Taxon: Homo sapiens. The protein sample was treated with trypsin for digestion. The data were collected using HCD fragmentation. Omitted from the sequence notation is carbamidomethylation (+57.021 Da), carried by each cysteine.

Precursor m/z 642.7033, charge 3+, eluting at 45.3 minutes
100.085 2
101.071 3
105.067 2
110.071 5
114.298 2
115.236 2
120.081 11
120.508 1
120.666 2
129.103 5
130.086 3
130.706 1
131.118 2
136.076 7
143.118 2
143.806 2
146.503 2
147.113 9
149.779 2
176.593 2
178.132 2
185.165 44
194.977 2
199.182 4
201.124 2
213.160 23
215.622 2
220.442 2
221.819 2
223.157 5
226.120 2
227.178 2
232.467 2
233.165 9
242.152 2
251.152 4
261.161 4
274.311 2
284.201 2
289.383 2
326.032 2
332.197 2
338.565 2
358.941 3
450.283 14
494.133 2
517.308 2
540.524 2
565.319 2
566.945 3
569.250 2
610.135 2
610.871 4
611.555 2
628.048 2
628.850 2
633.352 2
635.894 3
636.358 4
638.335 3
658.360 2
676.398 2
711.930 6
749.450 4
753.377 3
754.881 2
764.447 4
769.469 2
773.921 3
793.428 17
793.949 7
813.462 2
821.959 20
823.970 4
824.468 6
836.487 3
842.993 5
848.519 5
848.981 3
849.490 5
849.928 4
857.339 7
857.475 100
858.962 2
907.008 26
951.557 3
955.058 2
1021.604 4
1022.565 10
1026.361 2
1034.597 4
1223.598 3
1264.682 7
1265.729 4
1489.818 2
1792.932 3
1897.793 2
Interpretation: IVAGYASRFIVIADFRK
Confidence: 0.99
Modifications: none
Theoretical neutral mass: 1925.0887 Da
Intensity explained: 54%
Organism: Homo sapiens
Order not fixed by the main ion series: G4-A6, S7-I12, F15-R16
Ion assignments:
120.081	imm F
129.103	y1-H2O
130.086	y1-NH3
136.076	imm Y
147.113	y1
185.165	a2
213.160	b2
233.165	int. FI-CO
261.161	int. FI
284.201	b3
450.283	y3
565.319	y4
636.358	y5
676.398	y11++
821.959	y14++
857.475	y15++
907.008	y16++